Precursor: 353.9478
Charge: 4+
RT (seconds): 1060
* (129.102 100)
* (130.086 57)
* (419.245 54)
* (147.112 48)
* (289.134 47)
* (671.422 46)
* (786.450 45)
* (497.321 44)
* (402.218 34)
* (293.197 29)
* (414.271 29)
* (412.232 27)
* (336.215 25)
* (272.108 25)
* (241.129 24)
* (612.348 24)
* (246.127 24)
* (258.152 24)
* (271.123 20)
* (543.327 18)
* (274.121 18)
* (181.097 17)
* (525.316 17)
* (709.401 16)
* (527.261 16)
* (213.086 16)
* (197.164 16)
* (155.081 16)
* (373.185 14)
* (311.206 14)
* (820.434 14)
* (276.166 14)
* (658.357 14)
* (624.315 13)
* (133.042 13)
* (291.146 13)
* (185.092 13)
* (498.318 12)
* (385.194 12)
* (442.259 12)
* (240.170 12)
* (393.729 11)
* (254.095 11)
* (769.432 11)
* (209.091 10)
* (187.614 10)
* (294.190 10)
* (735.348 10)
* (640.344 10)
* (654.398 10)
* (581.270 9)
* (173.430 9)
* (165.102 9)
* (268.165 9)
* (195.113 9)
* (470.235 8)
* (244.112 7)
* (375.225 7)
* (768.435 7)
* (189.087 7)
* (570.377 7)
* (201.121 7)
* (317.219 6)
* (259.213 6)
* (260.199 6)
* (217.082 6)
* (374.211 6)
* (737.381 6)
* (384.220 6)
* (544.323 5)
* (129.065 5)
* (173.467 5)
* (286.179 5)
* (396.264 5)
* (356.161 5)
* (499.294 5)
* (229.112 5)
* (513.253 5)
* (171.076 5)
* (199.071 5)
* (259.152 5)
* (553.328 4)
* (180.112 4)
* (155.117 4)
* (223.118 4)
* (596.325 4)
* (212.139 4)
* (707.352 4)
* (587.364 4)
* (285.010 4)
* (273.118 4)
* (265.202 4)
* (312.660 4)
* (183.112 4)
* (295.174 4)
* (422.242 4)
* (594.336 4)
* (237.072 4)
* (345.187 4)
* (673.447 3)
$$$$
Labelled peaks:
y1 +K	147.112
y2 +I	260.199
y3 +G	317.219
y4 +P	414.271
y5 +R	570.377
y6 +T	671.422
y6^2+	336.215
y7 +D	786.450
y7^2+	393.729
y8^2+ +P	442.259
y8^3+	295.174
b2 +KC(+57.02)	289.134
b3 +L	402.218
b10^3+	385.194
y1-H2O	129.102
y1-NH3	130.086
y4-H2O	396.264
y6-NH3	654.398
y7-H2O	768.435
y7-NH3	769.432
b2-H2O	271.123
b2-NH3	272.108
b4-NH3	513.253
int PGI	268.165
int DTR	373.185
int TRPG	412.232
int PDTR	470.235
int PDTRPG	624.315
imm C(cam)	133.042
Possible identities:
* KC(+57.02)LQPDTRPGIK: 99%
Mods: carbamidomethylation on C2
Elemental formula: C60H105N19O18S
Calculated monoisotopic mass: 1411.7606 Da
Mass error: +1.1 ppm
Intensity explained: 47%
Cleavages seen: 10 of 11
Protein's organism: Fusobacterium nucleatum
Observed mass: 1411.762 Da

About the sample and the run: The sample originates from Fusobacterium nucleatum subsp. nucleatum ATCC 23726. The sample: strain: ATCC 23726. Digestion of the proteins employed trypsin. MS2 spectra: HCD, acquired on Orbitrap Fusion.